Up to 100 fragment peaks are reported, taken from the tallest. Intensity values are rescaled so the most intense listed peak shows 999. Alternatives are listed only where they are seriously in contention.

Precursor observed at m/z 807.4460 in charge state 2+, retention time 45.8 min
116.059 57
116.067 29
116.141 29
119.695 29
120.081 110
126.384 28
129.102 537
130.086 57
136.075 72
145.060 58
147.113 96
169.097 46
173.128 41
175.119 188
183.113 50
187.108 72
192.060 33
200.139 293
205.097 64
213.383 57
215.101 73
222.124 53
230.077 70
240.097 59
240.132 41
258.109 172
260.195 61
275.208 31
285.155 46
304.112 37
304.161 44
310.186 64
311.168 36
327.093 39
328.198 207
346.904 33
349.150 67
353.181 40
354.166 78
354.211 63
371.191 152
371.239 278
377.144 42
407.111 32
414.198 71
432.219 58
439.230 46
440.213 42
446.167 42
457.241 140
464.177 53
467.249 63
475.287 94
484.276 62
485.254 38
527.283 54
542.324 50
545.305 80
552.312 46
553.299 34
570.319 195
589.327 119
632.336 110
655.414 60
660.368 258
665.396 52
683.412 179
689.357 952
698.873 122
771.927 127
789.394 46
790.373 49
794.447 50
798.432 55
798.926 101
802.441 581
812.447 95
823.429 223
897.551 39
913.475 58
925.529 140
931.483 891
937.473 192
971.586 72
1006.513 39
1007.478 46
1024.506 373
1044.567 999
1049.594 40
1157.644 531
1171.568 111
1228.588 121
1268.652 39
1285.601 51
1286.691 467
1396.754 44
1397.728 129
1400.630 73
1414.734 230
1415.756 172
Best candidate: AKQELLEIGSLQER [99%]
Mods: none | Precursor mass error: -0.6 ppm | Protein match: Lon protease (lon, A0ABY0U3W8) | Residues whose order the peaks leave open: none
Peak identities: 175.119 y1; 304.161 y2; 432.219 y3; 545.305 y4; 632.336 y5; 689.357 y6; 802.441 y7; 931.483 y8; 1044.567 y9; 1157.644 y10; 1286.691 y11; 771.927 y13++; 200.139 b2; 328.198 b3; 457.241 b4; 570.319 b5; 683.412 b6; 812.447 b7; 925.529 b8; 913.475 y8-H2O; 1396.754 y12-H2O; 1397.728 y12-NH3; 698.873 y12-H2O++; 183.113 b2-NH3; 310.186 b3-H2O; 311.168 b3-NH3; 439.230 b4-H2O; 440.213 b4-NH3; 552.312 b5-H2O; 553.299 b5-NH3; 665.396 b6-H2O; 794.447 b7-H2O; 655.414 a6; 798.432 precursor-H2O++; 798.926 precursor-NH3++; 145.060 int GS; 240.097 int QE-H2O; 258.109 int QE; 353.181 int QEL-H2O; 371.191 int QEL; 484.276 int QELL

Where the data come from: Species sampled: Maribacter sp. MAR_2009_72. Recorded for this sample: strain: MAR_2009_72 (DSM 29384); material: cells; medium: HaHa_100V with 0.3 g/L casamino acids; treatment: galactose; dose: 2 g/L; time: harvest at OD600 0.25. Proteolysis was carried out with trypsin. Mass spectrometer Q Exactive HF, fragmentation HCD.